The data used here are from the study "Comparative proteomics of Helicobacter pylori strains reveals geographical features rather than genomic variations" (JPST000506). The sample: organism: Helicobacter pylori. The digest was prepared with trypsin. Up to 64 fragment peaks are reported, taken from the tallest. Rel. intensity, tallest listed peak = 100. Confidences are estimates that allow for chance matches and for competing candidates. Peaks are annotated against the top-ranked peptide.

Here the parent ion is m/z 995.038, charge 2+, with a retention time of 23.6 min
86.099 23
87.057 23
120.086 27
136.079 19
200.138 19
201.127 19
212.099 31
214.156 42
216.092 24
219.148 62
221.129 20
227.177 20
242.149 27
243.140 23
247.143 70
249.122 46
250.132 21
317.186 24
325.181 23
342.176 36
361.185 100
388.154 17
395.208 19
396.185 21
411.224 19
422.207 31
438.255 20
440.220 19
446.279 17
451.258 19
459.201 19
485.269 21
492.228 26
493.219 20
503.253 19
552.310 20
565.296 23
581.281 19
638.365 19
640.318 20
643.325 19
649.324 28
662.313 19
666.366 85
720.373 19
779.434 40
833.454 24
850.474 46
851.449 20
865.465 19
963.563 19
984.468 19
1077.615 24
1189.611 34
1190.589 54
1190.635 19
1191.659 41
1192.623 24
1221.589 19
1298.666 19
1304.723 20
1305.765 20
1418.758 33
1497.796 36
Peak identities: 451.258: y3; 565.296: y4; 666.366: y5; 779.434: y6; 850.474: y7; 963.563: y8; 1077.615: y9; 1191.659: y10; 1304.723: y11; 1418.758: y12; 247.143: b2; 361.185: b3; 649.324: y5-NH3; 833.454: y7-NH3; 1497.796: y13-H2O; 1192.623: b11-H2O; 219.148: a2; 342.176: internal NLN; 86.099: imm. L/I
Candidate: VFNLPNLNNLAITNYIR
Match confidence: about even
Alternative assignments: VFNLPNLNNLAITNYLR, about even